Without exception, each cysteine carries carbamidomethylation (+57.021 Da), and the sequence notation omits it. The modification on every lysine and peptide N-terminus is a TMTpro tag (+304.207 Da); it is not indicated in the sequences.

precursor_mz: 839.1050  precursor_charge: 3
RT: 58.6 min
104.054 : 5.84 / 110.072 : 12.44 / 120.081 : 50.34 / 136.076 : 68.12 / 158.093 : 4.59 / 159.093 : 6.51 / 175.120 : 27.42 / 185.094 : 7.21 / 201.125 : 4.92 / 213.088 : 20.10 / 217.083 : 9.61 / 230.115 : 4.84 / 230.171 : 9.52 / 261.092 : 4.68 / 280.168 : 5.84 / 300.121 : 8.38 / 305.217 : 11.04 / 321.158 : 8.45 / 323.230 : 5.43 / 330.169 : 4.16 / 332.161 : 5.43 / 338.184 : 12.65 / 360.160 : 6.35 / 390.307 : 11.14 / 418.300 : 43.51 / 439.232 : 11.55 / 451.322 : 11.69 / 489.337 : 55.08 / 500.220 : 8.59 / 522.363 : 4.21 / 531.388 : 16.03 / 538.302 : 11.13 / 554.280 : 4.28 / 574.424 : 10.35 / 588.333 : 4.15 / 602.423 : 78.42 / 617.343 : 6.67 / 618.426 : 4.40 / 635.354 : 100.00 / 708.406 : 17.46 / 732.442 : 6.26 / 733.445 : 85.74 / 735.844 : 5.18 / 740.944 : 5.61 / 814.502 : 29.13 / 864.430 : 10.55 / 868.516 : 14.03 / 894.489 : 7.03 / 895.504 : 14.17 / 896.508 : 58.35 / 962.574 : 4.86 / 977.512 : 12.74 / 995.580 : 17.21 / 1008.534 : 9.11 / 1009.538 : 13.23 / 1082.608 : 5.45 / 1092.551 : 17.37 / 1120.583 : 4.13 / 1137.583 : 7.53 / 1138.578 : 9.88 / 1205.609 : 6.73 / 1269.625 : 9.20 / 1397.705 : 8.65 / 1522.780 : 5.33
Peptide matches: {"IAIPDFGTGAMENWGLVTYR": "99%"}
PTMs: only the fixed ones | Calculated monoisotopic mass: 2514.2902 Da | Mass error: +1.2 ppm | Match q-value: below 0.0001 | From protein: Glutamyl aminopeptidase (Enpep, P16406) | Position in protein: 341-360 | Residues whose order the peaks leave open: P4-D5, F6-M11, G15-L16
Peak labels: 104.054 immonium M | 120.081 immonium F | 136.076 immonium Y | 158.093 y(1)-NH3 | 159.093 immonium W | 175.120 y(1) | 185.094 int(PD-CO) | 201.125 int(VT) | 213.088 int(PD) | 230.115 int(TGA) | 261.092 int(ME) | 305.217 cleaved tag | 321.158 y(2)-NH3 | 338.184 y(2) | 360.160 int(PDF) | 390.307 a(1) | 418.300 b(1) | 439.232 y(3) | 489.337 b(2) | 538.302 y(4) | 574.424 a(3) | 602.423 b(3) | 708.406 y(6) | 814.502 b(5) | 894.489 y(7) | 1008.534 y(8) | 1137.583 y(9) | 1138.578 y(9) isotope

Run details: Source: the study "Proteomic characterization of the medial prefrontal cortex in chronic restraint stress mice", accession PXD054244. This sample is of Mus musculus origin. Medial prefrontal cortex lysed in SDS buffer with protease inhibitors, reduced with DTT, alkylated with iodoacetamide, acetone precipitated, digested, TMT labelled; LC-MS/MS on Orbitrap Fusion Lumos. Sample conditions: material: medial prefrontal cortex. Digestion enzyme: trypsin. Mass spectrometer: Orbitrap Fusion Lumos.